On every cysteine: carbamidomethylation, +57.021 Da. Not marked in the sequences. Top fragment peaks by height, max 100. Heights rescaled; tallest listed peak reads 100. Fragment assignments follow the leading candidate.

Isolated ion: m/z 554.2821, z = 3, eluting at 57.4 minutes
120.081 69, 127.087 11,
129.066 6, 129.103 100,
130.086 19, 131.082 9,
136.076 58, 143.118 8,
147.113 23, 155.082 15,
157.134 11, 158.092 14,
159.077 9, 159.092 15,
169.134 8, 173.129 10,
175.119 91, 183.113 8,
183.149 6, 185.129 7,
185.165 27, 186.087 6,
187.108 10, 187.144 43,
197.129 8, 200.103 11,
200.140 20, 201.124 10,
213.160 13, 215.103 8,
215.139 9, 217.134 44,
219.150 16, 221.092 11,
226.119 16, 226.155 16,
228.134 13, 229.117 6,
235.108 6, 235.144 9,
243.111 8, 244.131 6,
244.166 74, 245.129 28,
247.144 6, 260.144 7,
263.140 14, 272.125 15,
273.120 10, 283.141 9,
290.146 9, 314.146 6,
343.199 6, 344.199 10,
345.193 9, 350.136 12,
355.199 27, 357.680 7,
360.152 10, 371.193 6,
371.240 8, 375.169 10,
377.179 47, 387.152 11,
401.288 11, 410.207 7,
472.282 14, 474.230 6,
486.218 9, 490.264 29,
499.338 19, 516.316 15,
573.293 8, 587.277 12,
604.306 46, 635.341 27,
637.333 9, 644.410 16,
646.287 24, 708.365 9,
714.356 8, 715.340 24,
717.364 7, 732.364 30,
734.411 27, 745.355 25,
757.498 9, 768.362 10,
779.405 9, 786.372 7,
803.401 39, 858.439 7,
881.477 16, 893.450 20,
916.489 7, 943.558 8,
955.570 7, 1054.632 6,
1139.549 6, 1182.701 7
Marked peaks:
ion	m/z
y1	175.119
y3	377.179
y5	604.306
y7	803.401
y6	732.364
y4	490.264
b7	745.355
b6	646.287
y6-NH3	715.340
int. DVG	272.125
y1-NH3	158.092
y5-NH3	587.277
int. DVGD	387.152
b3	375.169
y2-NH3	273.120
y3-NH3	360.152
y2	290.146
y6-H2O	714.356
a7	717.364
y6-H2O++	357.680
b2	260.144
b8	858.439
y7-NH3	786.372
y8	916.489
int. VGDV	371.193
int. AQN	314.146
int. KDV	343.199
Putative peptide: MKDVGDVLAQNISDR
Confidence: near certain
Precursor mass error: -0.3 ppm
Intensity explained: 30%
Backbone bonds with an ion: 11 of 14
From protein: Methyl-accepting chemotaxis protein (TDE_0072, Q73RL6)
Observed mass: 1659.824 Da
Residues the ladder does not order: M1-K2, V4-D6
Likely co-fragmented peptide: AGPFVYVEPK, 2+, precursor 553.80. Ions: b2 129.066, y1 147.113, b3 226.119, y2 244.166, y5 635.341, y6 734.411, y7 881.477

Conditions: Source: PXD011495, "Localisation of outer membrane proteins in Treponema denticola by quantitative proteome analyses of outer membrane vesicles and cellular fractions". Material from Treponema denticola ATCC 35405 was analysed. Experimental condition: strain: ATCC 35405. Protease for the digest: trypsin. How were the spectra acquired? On Q Exactive, using HCD.